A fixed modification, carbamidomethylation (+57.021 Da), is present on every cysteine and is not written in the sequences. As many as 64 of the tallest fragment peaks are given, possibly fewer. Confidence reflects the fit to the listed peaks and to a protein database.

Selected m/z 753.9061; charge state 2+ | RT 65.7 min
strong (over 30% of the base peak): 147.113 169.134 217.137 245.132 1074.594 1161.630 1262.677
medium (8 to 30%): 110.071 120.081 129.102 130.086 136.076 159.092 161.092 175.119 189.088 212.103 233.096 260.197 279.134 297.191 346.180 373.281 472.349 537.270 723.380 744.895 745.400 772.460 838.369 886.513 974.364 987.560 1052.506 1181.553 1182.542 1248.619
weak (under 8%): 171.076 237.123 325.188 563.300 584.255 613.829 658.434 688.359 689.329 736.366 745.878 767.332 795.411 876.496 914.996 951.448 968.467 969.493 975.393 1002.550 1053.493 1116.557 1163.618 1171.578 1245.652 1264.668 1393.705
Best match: LMTSSTNNWVLIK (almost certain, 99%)
PTMs: none
Elemental formula: C67H111N17O20S
Precursor mass error: +4.3 ppm
Share of listed intensity explained: 60%
Cleavages seen: 11 of 12
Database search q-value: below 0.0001
Protein match: AP-3 complex subunit delta-1 (Ap3d1, O54774)
Position in protein: 228-240
Taxon: Mus musculus
Measured neutral mass: 1505.798 Da
Stretches of unproven order: none
Assignments: 147.113 y_1, 260.197 y_2, 373.281 y_3, 472.349 y_4, 658.434 y_5, 886.513 y_7, 987.560 y_8, 1074.594 y_9, 1161.630 y_10, 1262.677 y_11, 1393.705 y_12, 245.132 b_2, 346.180 b_3, 129.102 y_1-H2O, 130.086 y_1-NH3, 1245.652 y_11-NH3, 688.359 y_12-H2O++, 217.137 a_2, 744.895 precursor-H2O++, 161.092 int TS-CO, 171.076 int TS-H2O, 189.088 int TS, 233.096 int MT, 159.092 immonium W, 745.400 precursor-H2O++ isotope

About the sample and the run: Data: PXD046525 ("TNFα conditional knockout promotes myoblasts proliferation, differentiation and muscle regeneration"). Biological source: Mus musculus. Conditions of this sample: material: primary myoblasts; genotype: floxed control (Tnf flox); time: 2 days differentiation; extract: cytoplasmic protein fraction. The sample was digested using trypsin. Spectra from Orbitrap Exploris 480, fragmentation method HCD.